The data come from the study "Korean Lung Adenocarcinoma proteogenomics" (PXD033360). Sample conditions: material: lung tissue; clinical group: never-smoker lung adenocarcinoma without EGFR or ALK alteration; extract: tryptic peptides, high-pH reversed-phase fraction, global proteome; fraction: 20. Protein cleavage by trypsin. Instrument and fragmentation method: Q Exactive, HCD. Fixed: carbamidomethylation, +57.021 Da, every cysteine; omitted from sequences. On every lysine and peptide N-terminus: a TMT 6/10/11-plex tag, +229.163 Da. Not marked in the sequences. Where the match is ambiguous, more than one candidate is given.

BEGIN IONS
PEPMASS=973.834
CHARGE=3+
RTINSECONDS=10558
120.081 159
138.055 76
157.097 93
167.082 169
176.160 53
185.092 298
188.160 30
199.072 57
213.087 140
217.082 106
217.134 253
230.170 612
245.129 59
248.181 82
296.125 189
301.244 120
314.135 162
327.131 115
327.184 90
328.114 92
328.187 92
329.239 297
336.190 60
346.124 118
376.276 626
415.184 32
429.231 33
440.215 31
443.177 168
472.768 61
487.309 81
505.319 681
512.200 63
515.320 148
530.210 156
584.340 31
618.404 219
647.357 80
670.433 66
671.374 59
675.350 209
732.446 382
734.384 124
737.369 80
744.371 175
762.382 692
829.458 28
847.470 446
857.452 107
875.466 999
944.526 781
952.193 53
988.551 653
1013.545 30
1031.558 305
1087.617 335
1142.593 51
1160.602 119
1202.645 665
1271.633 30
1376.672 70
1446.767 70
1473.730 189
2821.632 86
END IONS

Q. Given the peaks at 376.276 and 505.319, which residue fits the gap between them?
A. The distance between the peaks is 129.043, which fits the residue mass of glutamate (E), 129.043.

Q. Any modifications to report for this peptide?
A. No reportable modification.

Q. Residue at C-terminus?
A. Lysine, written K.

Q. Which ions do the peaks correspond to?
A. [(376.276, "y(1)+ +K"), (505.319, "y(2)+ +E"), (618.404, "y(3)+ +I"), (732.446, "y(4)+ +N"), (847.470, "y(5)+ +D"), (944.526, "y(6)+ +P"), (472.768, "y(6)++"), (1031.558, "y(7)+ +S"), (1160.602, "y(8)+ +E"), (1376.672, "y(10)+ +SE"), (1473.730, "y(11)+ +P"), (737.369, "y(11)++"), (329.239, "b(1)+ +V"), (515.320, "b(2)+ +W"), (675.350, "b(3)+ +C"), (762.382, "b(4)+ +S"), (875.466, "b(5)+ +I"), (988.551, "b(6)+ +I"), (1087.617, "b(7)+ +V"), (1202.645, "b(8)+ +D"), (1446.767, "b(10)+ +PF"), (487.309, "y(2)-H2O+"), (829.458, "y(5)-H2O+"), (1013.545, "y(7)-H2O+"), (1142.593, "y(8)-H2O+"), (1271.633, "y(9)-H2O+"), (744.371, "b(4)-H2O+"), (857.452, "b(5)-H2O+"), (301.244, "a(1)+"), (647.357, "a(3)+"), (734.384, "a(4)+"), (157.097, "int. PS-CO"), (167.082, "int. PS-H2O"), (185.092, "int. PS"), (199.072, "int. SE-H2O"), (213.087, "int. DP"), (217.082, "int. SE"), (217.134, "int. PF-CO"), (245.129, "int. PF"), (296.125, "int. PSE-H2O"), (314.135, "int. PSE"), (327.131, "int. PDN"), (328.114, "int. SEE-H2O"), (328.187, "int. IVD"), (346.124, "int. SEE"), (440.215, "int. PDNI"), (443.177, "int. PSEE"), (530.210, "int. PSEES"), (120.081, "immonium F"), (230.170, "cleaved tag")]

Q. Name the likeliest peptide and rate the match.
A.
* VWCSIIVDPFPSEESPDNIEK (prob. 0.99)

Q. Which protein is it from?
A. Next to BRCA1 gene 1 protein (NBR1, Q14596), residues 472 to 492.

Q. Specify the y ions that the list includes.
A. y1, y2, y3, y4, y5, y6, y7, y8, y10 and y11.